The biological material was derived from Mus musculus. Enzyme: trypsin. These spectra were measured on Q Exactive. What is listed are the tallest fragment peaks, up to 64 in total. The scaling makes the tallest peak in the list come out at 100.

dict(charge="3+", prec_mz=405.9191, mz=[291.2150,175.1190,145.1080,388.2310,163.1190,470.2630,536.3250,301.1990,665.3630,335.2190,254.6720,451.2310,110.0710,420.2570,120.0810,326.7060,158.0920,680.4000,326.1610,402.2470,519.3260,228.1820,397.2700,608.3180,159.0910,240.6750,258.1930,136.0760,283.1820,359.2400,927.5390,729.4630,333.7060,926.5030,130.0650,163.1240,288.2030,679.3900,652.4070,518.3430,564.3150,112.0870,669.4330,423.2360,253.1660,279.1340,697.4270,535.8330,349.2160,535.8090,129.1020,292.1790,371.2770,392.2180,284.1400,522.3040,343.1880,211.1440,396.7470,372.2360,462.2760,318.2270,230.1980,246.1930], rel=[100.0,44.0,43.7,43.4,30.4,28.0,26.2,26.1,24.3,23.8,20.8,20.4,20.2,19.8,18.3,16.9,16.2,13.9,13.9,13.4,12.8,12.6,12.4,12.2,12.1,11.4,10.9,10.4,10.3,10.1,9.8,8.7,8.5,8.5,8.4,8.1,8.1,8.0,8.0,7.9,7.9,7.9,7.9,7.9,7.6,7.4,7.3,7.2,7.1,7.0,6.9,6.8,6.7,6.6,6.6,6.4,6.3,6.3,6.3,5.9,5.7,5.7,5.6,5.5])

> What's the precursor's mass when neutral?
That works out to 1214.735 Da: (m/z − 1.00728) × 3.

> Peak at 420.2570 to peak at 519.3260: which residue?
The difference is 99.0690, which corresponds to valine (V), residue mass 99.0684.

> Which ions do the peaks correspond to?
291.2150 [y1 +K[iTRAQ4plex]], 420.2570 [y2 +E], 519.3260 [y3 +V], 729.4630 [y5 +PL], 697.4270 [b4], 349.2160 [b4²⁺], 402.2470 [y2-H2O], 470.2630 [b2-NH3], 680.4000 [b4-NH3], 669.4330 [a4], 112.0870 [immonium R-NH3], 159.0910 [immonium W], 145.1080 [intact tag]

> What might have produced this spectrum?
[iTRAQ4plex]-WRPLVEK[iTRAQ4plex]
Match probability: 99%

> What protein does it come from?
Ubiquinol-cytochrome c reductase complex assembly factor 1 (Uqcc1, Q9CWU6), residues 271 to 277.

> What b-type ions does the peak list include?
b4.

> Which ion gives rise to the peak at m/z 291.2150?
The ion y1 gives the peak at m/z 291.2150; it corresponds to the last residue (K), charge 1+.